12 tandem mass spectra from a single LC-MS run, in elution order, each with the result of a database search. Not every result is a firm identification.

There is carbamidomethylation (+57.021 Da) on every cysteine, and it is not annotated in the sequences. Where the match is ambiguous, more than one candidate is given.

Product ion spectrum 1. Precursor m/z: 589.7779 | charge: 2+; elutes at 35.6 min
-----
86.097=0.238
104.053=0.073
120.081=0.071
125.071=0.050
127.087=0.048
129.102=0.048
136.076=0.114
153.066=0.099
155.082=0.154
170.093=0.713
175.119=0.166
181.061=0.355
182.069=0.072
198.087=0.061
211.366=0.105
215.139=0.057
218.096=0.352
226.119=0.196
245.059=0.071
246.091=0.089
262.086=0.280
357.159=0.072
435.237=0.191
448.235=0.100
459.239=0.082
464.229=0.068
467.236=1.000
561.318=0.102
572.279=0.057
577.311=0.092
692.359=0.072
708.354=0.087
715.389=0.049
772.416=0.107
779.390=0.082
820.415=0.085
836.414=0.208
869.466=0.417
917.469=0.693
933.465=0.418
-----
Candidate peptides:
1. NMPGAM[Oxidation]IAMAR	0.60
2. NMPGAMIAM[Oxidation]AR	0.35
Precursor neutral mass: 1177.541 Da
Annotation (best match): 86.097 (immonium L/I); 104.053 (immonium M); 175.119 (y1); 218.096 (a2); 226.119 (int(PGA)); 246.091 (b2); 357.159 (int(MPGA)); 435.237 (y9-CH4SO++); 448.235 (y4); 467.236 (y9++); 561.318 (y5); 708.354 (y6); 715.389 (y7-CH4SO); 772.416 (y8-CH4SO); 779.390 (y7); 836.414 (y8); 869.466 (y9-CH4SO); 933.465 (y9)

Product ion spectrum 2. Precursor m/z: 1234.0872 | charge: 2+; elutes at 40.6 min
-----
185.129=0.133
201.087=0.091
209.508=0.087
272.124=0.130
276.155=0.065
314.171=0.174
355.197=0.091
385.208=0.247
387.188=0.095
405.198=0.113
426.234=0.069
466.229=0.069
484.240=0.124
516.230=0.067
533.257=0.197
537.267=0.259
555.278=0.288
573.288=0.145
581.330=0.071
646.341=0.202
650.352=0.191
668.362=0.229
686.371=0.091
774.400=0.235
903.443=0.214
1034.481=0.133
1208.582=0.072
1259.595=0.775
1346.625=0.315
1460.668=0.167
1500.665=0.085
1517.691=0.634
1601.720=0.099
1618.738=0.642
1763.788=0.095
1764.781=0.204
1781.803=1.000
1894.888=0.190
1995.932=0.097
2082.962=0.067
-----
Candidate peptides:
1. LAEASTIYTGNSPQMEQLQEEK	0.99
Molecular formula: C104H167N27O40S
Calculated mass: 2466.1584 Da
Precursor mass error: +0.6 ppm
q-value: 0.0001
Precursor neutral mass: 2466.160 Da
Order not fixed by the main ion series: L1-A2, P13-Q14, E21-K22
Annotation: 185.129 (b2); 201.087 (int(AE)); 272.124 (int(AEA)); 276.155 (y2); 314.171 (b3); 385.208 (b4); 387.188 (y3-H2O); 405.198 (y3); 516.230 (y4-NH3); 533.257 (y4); 555.278 (b6-H2O); 573.288 (b6); 646.341 (y5); 668.362 (b7-H2O); 686.371 (b7); 774.400 (y6); 903.443 (y7); 1034.481 (y8); 1208.582 (b12); 1259.595 (y10); 1346.625 (y11); 1460.668 (y12); 1500.665 (y13-NH3); 1517.691 (y13); 1601.720 (y14-NH3); 1618.738 (y14); 1763.788 (y15-H2O); 1764.781 (y15-NH3); 1781.803 (y15); 1894.888 (y16); 1995.932 (y17); 2082.962 (y18)

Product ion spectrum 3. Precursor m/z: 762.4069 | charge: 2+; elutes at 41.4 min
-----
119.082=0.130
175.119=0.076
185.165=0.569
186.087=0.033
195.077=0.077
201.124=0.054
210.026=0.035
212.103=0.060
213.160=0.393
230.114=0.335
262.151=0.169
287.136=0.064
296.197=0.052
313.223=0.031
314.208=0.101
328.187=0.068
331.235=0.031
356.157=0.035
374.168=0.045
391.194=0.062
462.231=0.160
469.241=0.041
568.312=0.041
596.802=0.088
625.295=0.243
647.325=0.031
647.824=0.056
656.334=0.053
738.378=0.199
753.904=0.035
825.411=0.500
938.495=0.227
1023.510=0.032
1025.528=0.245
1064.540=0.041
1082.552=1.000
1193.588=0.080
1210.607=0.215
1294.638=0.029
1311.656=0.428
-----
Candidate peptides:
1. LVTQGSLSLYAESR	0.99
Molecular formula: C66H110N18O23
Calculated mass: 1522.7991 Da
Precursor mass error: +0.1 ppm
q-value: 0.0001
Precursor neutral mass: 1522.799 Da
Order not fixed by the main ion series: L1-V2
Annotation: 175.119 (y1); 185.165 (a2); 186.087 (int(QG)); 201.124 (int(VT)); 212.103 (int(TQ-H2O)); 213.160 (b2); 230.114 (int(TQ)); 262.151 (y2); 287.136 (int(TQG)); 296.197 (b3-H2O); 314.208 (b3); 374.168 (y3-NH3); 391.194 (y3); 462.231 (y4); 568.312 (b6-H2O); 596.802 (y11-H2O++); 625.295 (y5); 647.325 (y12-H2O++); 647.824 (y12-NH3++); 656.334 (y12++); 738.378 (y6); 825.411 (y7); 938.495 (y8); 1025.528 (y9); 1064.540 (y10-H2O); 1082.552 (y10); 1193.588 (y11-NH3); 1210.607 (y11); 1294.638 (y12-NH3); 1311.656 (y12)

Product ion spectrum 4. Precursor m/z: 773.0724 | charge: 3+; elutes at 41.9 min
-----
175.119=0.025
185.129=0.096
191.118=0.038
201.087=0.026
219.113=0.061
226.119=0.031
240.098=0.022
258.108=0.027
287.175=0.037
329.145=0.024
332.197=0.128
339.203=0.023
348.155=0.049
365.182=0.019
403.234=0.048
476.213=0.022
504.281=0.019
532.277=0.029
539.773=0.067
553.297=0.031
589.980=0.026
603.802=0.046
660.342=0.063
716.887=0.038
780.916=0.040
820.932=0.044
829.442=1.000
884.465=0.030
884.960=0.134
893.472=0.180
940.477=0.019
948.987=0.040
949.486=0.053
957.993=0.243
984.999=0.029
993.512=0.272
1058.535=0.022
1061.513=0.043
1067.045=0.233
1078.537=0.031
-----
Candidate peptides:
1. ALFAEQPQLIQPGGNAYTSRR	0.99
Molecular formula: C102H161N31O31
Calculated mass: 2316.1975 Da
Precursor mass error: -0.9 ppm
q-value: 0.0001
Precursor neutral mass: 2316.195 Da
Order not fixed by the main ion series: A1-L2, P12-R20
Annotation: 175.119 (y1); 185.129 (b2); 191.118 (int(FA-CO)); 201.087 (int(AE)); 219.113 (int(FA)); 226.119 (int(QP)); 240.098 (int(EQ-H2O)); 258.108 (int(EQ)); 329.145 (int(AEQ)); 332.197 (b3); 339.203 (int(PQL)); 348.155 (int(FAE)); 403.234 (b4); 476.213 (int(FAEQ)); 504.281 (a5); 532.277 (b5); 539.773 (y10++); 603.802 (y11++); 716.887 (y13++); 780.916 (y14++); 820.932 (y15-NH3++); 829.442 (y15++); 884.465 (y16-H2O++); 884.960 (y16-NH3++); 893.472 (y16++); 948.987 (y17-H2O++); 949.486 (y17-NH3++); 957.993 (y17++); 984.999 (y18-NH3++); 993.512 (y18++); 1058.535 (y19-NH3++); 1061.513 (y10-NH3); 1067.045 (y19++); 1078.537 (y10)

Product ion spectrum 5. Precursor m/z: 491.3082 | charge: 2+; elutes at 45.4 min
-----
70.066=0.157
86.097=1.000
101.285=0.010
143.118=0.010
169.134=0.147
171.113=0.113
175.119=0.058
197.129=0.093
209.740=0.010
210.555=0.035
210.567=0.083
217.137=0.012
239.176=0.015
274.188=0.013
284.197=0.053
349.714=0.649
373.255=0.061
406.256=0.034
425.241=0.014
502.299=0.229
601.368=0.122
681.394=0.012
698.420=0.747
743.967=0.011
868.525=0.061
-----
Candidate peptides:
1. LGLPVEVVR	0.99
Molecular formula: C45H80N12O12
Calculated mass: 980.6019 Da
Precursor mass error: -0.0 ppm
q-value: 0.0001
Precursor neutral mass: 980.602 Da
Order not fixed by the main ion series: none
Annotation: 70.066 (immonium P); 86.097 (immonium L/I); 143.118 (a2); 169.134 (int(PV-CO)); 171.113 (b2); 175.119 (y1); 197.129 (int(PV)); 274.188 (y2); 284.197 (b3); 349.714 (y6++); 373.255 (y3); 406.256 (y7++); 425.241 (int(PVEV)); 502.299 (y4); 601.368 (y5); 681.394 (y6-NH3); 698.420 (y6); 868.525 (y8)

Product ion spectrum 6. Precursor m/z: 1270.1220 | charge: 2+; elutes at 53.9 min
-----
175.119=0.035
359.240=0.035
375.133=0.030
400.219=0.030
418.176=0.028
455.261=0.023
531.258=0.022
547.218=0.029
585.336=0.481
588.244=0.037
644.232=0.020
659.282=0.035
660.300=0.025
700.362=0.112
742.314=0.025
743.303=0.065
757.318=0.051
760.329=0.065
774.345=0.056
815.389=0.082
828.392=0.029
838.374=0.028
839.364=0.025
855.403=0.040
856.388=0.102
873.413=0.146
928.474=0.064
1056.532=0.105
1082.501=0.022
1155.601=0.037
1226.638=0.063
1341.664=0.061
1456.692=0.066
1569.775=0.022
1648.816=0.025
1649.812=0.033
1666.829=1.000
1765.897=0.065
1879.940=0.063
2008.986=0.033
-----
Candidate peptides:
1. ITANMENVPIDDAVQIDDPEALR	0.99
Molecular formula: C107H175N29O40S
Calculated mass: 2538.2272 Da
Precursor mass error: +0.9 ppm
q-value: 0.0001
Precursor neutral mass: 2538.229 Da
Order not fixed by the main ion series: I1-N4, P19-E20, A21-L22
Annotation: 175.119 (y1); 359.240 (y3); 375.133 (int(NME)); 400.219 (b4); 418.176 (int(TANM)); 531.258 (b5); 585.336 (y5); 660.300 (b6); 700.362 (y6); 757.318 (b7-NH3); 774.345 (b7); 815.389 (y7); 855.403 (b8-H2O); 856.388 (b8-NH3); 873.413 (b8); 928.474 (y8); 1056.532 (y9); 1155.601 (y10); 1226.638 (y11); 1341.664 (y12); 1456.692 (y13); 1569.775 (y14); 1648.816 (y15-H2O); 1649.812 (y15-NH3); 1666.829 (y15); 1765.897 (y16); 1879.940 (y17); 2008.986 (y18)

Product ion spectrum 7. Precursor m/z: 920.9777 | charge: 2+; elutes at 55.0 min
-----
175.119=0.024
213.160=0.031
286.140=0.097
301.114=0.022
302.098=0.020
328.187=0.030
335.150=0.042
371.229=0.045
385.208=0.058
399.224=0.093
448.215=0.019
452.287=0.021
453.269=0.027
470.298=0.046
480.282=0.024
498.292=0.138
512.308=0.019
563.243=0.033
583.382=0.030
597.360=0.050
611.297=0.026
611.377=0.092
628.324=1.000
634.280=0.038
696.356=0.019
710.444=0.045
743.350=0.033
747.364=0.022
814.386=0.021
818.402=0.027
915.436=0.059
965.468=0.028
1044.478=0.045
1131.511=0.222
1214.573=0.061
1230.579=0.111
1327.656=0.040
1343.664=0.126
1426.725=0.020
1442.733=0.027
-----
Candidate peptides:
1. GLDLVLVSETADPPVCR	0.99
Molecular formula: C79H133N21O27S
Calculated mass: 1839.9400 Da
Precursor mass error: +0.4 ppm
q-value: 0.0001
Precursor neutral mass: 1839.941 Da
Order not fixed by the main ion series: G1-D3, P13-V15
Annotation: 175.119 (y1); 213.160 (int(LV)); 286.140 (b3); 328.187 (int(DLV)); 335.150 (y2); 371.229 (a4); 399.224 (b4); 470.298 (a5); 480.282 (b5-H2O); 498.292 (b5); 583.382 (a6); 611.297 (y5-NH3); 611.377 (b6); 628.324 (y5); 710.444 (b7); 743.350 (y6); 814.386 (y7); 915.436 (y8); 1044.478 (y9); 1131.511 (y10); 1230.579 (y11); 1343.664 (y12); 1442.733 (y13)

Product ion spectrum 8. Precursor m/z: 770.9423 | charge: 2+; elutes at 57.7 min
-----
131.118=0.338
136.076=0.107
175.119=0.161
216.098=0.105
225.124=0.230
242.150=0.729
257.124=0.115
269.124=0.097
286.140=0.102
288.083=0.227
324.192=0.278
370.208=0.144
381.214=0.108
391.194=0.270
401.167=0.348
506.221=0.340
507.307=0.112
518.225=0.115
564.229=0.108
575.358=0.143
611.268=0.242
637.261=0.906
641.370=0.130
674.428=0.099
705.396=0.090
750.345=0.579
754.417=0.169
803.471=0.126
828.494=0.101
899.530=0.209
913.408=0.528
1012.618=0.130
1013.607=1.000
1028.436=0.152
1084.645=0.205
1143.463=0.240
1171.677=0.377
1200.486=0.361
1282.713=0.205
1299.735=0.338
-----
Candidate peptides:
1. LQQSAPIEVMLALK	0.99
Molecular formula: C69H121N17O20S
Calculated mass: 1539.8695 Da
Precursor mass error: +0.4 ppm
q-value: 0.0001
Precursor neutral mass: 1539.870 Da
Order not fixed by the main ion series: L1-Q2, P6-I7, M10-K14
Annotation: 225.124 (b2-NH3); 242.150 (b2); 370.208 (b3); 507.307 (y9++); 575.358 (y5); 641.370 (y12-H2O++); 674.428 (y6); 705.396 (y13-H2O++); 803.471 (y7); 899.530 (y8-NH3); 1013.607 (y9); 1084.645 (y10); 1171.677 (y11); 1282.713 (y12-NH3); 1299.735 (y12)

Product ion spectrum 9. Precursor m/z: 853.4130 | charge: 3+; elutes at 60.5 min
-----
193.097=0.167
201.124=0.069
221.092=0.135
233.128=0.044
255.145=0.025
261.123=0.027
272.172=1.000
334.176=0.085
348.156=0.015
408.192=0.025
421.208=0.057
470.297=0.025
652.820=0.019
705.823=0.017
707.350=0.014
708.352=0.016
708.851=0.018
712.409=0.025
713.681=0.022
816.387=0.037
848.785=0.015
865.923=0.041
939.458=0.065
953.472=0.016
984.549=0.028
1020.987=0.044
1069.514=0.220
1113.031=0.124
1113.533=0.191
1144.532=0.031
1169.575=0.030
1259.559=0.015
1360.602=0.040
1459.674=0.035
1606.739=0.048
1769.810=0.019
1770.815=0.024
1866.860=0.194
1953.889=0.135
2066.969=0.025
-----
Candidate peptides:
1. GYISPYFVTDAERMEAVLEDPR	0.90
Molecular formula: C114H172N28O37S
Calculated mass: 2557.2159 Da
Precursor mass error: +0.5 ppm
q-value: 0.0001
Precursor neutral mass: 2557.217 Da
Order not fixed by the main ion series: G1-Y2, T9-D10, A11-D20, P21-R22
Annotation: 193.097 (a2); 201.124 (int(IS)); 221.092 (b2); 233.128 (int(PY-CO)); 255.145 (y2-NH3); 261.123 (int(PY)); 272.172 (y2); 334.176 (b3); 348.156 (int(SPY)); 408.192 (int(PYF)); 421.208 (b4); 708.352 (y12++); 708.851 (y12++ 13C); 816.387 (y14++); 865.923 (y15++); 939.458 (y16++); 1020.987 (y17++); 1069.514 (y18++); 1113.031 (y19++); 1113.533 (y19++ 13C); 1169.575 (y20++)

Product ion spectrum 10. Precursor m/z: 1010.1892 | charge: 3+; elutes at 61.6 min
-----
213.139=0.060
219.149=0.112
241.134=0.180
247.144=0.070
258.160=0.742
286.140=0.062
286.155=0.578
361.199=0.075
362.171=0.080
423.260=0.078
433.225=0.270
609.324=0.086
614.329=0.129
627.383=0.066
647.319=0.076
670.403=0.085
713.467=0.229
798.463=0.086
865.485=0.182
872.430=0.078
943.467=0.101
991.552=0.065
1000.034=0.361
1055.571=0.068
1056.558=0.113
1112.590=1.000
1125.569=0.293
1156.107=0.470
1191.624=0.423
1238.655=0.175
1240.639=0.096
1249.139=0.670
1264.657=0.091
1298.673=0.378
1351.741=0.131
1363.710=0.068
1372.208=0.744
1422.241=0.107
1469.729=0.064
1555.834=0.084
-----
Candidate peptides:
1. WVFVDASPQPGDRPIVSGEYDLGALIAR	0.90
Molecular formula: C138H210N36O41
Calculated mass: 3027.5454 Da
Precursor mass error: +0.1 ppm
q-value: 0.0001
Precursor neutral mass: 3027.546 Da
Order not fixed by the main ion series: W1-V2, P8-Q9, P10-D12, R13-V16, S17-E19, Y20-D21, L22-R28
Annotation: 219.149 (int(VF-CO)); 247.144 (int(VF)); 258.160 (a2); 286.140 (int(VDA)); 286.155 (b2); 362.171 (int(FVD)); 433.225 (b3); 647.319 (b5); 713.467 (y7); 865.485 (y16++); 991.552 (y9); 1000.034 (y19++); 1112.590 (y21++); 1156.107 (y22++); 1191.624 (y23++); 1249.139 (y24++); 1264.657 (y12); 1298.673 (y25++); 1372.208 (y26++)

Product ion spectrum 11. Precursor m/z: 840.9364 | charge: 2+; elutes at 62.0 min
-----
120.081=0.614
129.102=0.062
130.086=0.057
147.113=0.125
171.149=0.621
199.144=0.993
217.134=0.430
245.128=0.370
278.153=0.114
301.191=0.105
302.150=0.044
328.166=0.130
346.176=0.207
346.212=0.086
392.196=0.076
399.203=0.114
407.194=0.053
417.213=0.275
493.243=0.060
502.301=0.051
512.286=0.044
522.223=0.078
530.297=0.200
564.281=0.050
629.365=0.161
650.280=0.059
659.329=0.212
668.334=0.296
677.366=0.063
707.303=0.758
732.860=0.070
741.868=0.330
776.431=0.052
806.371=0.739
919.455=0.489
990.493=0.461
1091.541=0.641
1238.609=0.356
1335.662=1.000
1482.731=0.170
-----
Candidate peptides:
1. VVFPFTAIVGQDEMK	0.99
Molecular formula: C78H121N17O22S
Calculated mass: 1679.8593 Da
Precursor mass error: -0.6 ppm
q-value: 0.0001
Precursor neutral mass: 1679.858 Da
Order not fixed by the main ion series: none
Annotation: 120.081 (immonium F); 129.102 (y1-H2O); 130.086 (y1-NH3); 147.113 (y1); 171.149 (a2); 199.144 (b2); 217.134 (int(FP-CO)); 245.128 (int(FP)); 278.153 (y2); 328.166 (int(PFT-H2O)); 346.176 (int(PFT)); 346.212 (b3); 392.196 (int(FPF)); 407.194 (y3); 417.213 (int(PFTA)); 493.243 (int(FPFT)); 522.223 (y4); 530.297 (int(PFTAI)); 629.365 (int(PFTAIV)); 650.280 (y5); 659.329 (y12-H2O++); 668.334 (y12++); 707.303 (y6); 732.860 (y13-H2O++); 741.868 (y13++); 806.371 (y7); 919.455 (y8); 990.493 (y9); 1091.541 (y10); 1238.609 (y11); 1335.662 (y12); 1482.731 (y13)

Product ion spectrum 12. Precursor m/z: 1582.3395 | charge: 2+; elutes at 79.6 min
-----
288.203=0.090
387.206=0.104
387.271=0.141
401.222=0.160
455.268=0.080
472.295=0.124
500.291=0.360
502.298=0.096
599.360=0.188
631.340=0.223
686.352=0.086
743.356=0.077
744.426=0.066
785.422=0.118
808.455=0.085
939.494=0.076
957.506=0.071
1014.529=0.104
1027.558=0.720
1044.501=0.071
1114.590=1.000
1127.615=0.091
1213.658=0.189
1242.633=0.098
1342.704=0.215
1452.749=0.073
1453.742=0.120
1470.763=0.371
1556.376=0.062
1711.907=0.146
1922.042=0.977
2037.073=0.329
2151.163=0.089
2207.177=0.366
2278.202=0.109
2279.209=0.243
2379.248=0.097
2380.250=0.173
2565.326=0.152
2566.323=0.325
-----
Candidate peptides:
1. VVMGLVGETAGLDPLQIQEVSPWIEDVLR	0.99
Molecular formula: C142H231N35O44S
Calculated mass: 3162.6635 Da
Precursor mass error: +0.3 ppm
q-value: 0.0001
Precursor neutral mass: 3162.664 Da
Order not fixed by the main ion series: V1-G4, G7-E8, P14-L15, Q16-I17, P22-W23, L28-R29
Annotation: 288.203 (y2); 387.206 (b4); 387.271 (y3); 401.222 (int(VMGL)); 472.295 (a5); 500.291 (b5); 502.298 (y4); 599.360 (b6); 631.340 (y5); 744.426 (y6); 785.422 (b8); 939.494 (b10-H2O); 957.506 (b10); 1014.529 (b11); 1027.558 (y8); 1114.590 (y9); 1127.615 (b12); 1213.658 (y10); 1242.633 (b13); 1342.704 (y11); 1453.742 (y12-NH3); 1470.763 (y12); 1711.907 (y14); 1922.042 (y16); 2037.073 (y17); 2207.177 (y19); 2278.202 (y20); 2279.209 (y20 13C); 2379.248 (y21); 2380.250 (y21 13C); 2565.326 (y23); 2566.323 (y23 13C)

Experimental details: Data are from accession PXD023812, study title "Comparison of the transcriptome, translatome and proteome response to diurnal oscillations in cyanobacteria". Source organism: Synechocystis sp. PCC 6803 substr. GT-I. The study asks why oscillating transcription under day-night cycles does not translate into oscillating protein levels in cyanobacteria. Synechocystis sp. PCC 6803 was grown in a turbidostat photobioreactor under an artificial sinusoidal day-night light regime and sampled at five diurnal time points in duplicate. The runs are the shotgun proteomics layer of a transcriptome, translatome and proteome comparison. Recorded for this sample: strain: PCC 6803 substrain GT-I; material: cells; medium: BG-11; setting: turbidostat photobioreactor, artificial day-night light regime, 7% CO2. The protease used was trypsin. The measurements used Q Exactive HF as the mass spectrometer and HCD for fragmentation.